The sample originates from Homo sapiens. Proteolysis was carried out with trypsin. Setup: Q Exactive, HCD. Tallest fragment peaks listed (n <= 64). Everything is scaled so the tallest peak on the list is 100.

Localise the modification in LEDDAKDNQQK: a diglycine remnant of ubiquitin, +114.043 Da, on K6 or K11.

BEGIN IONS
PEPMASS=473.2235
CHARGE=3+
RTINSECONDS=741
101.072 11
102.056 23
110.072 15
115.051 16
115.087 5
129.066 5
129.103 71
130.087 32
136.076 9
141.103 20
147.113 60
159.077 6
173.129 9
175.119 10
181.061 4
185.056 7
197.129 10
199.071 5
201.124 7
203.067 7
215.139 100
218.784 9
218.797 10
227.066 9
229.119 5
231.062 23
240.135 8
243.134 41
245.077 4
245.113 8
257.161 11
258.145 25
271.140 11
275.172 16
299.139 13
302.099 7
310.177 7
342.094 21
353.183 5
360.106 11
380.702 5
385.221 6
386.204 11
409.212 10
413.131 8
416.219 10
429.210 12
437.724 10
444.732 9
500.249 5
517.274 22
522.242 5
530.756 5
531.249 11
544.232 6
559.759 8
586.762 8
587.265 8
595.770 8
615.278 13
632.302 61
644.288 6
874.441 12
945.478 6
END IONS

The ion evidence from y1 at 147.113, y2 at 275.172 and y5 at 632.302 matches a modified K6 and not a modification on K11. The modified site is K6, giving LEDDAK(+114.04)DNQQK.

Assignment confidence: very strong, 99%
Peaks accounted for: 101.07 = imm(Q), 102.06 = imm(E), 129.10 = y1-H2O, 130.09 = y1-NH3, 147.11 = y1, 203.07 = internal-DD-CO, 215.14 = a2, 227.07 = internal-ED-H2O, 231.06 = internal-DD, 243.13 = b2, 245.08 = internal-ED, 257.16 = y2-H2O, 258.15 = y2-NH3, 275.17 = y2, 302.10 = internal-DDA, 342.09 = internal-EDD-H2O, 360.11 = internal-EDD, 385.22 = y3-H2O, 386.20 = y3-NH3, 429.21 = y6-NH3 2+, 437.72 = y6 2+, 500.25 = y4-NH3, 517.27 = y4, 522.24 = y8-NH3 2+, 530.76 = y8 2+, 544.23 = b5, 615.28 = y5-NH3, 632.30 = y5, 874.44 = y6, 945.48 = y7